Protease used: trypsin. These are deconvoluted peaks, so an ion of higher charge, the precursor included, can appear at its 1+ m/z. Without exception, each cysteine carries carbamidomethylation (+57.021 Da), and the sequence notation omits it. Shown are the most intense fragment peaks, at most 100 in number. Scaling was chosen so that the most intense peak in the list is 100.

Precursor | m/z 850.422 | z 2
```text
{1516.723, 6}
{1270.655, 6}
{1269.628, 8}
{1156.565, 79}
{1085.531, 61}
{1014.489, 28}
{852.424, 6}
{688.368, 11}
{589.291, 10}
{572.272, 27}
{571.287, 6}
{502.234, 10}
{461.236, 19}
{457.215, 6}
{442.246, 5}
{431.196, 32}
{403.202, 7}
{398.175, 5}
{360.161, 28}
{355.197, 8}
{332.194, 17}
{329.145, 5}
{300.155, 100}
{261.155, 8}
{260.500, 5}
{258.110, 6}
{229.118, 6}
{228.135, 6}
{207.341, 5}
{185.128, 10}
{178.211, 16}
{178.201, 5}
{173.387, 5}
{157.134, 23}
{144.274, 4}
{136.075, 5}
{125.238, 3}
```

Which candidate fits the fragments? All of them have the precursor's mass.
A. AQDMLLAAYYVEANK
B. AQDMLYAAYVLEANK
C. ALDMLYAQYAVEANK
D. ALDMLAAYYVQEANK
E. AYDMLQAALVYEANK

D, i.e. ALDMLAAYYVQEANK. Per candidate, the matched b and y ions number 4 for A, 4 for B, 8 for C, 11 for D and 3 for E.

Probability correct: 99%
Peak labels: 136.08 -> Imm-Y; 157.13 -> a2; 185.13 -> b2; 228.14 -> int(VQ); 229.12 -> int(LD); 258.11 -> int(QE); 261.16 -> y2; 300.16 -> b3; 329.15 -> int(QEA); 332.19 -> y3; 360.16 -> int(LDM); 403.20 -> a4; 431.20 -> b4; 461.24 -> y4; 571.29 -> y5-H2O; 572.27 -> y5-NH3; 589.29 -> y5; 688.37 -> y6; 1014.49 -> y8; 1085.53 -> y9; 1156.57 -> y10